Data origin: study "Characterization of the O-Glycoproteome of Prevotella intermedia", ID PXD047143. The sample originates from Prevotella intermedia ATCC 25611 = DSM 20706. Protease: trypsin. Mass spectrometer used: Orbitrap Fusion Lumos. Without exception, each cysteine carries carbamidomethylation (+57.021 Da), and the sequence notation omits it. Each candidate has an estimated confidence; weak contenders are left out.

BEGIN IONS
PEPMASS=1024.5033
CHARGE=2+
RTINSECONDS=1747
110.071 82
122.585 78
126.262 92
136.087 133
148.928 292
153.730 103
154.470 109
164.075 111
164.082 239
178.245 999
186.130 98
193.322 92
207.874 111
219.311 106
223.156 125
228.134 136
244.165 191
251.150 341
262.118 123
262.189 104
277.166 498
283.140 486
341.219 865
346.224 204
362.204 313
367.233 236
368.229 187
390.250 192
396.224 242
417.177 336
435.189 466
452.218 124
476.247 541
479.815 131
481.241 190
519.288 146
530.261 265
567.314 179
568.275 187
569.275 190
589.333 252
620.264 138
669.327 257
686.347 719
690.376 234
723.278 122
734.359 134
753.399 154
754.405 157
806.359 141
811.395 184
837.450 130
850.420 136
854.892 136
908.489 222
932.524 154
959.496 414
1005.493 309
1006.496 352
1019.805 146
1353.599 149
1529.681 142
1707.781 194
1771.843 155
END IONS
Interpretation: [+26.0157]-HLIEEYGNCPNKPEPPK (confidence 0.80)
Precursor neutral mass: 2046.992 Da
Fragment matches: 110.07 imm(H), 136.09 a1, 164.08 b1, 244.17 y2, 277.17 b2, 341.22 y3, 390.25 b3, 519.29 b4, 567.31 y5, 811.40 b6, 850.42 b7-18, 1353.60 b11, 1529.68 y13, 1707.78 b14, 1771.84 y15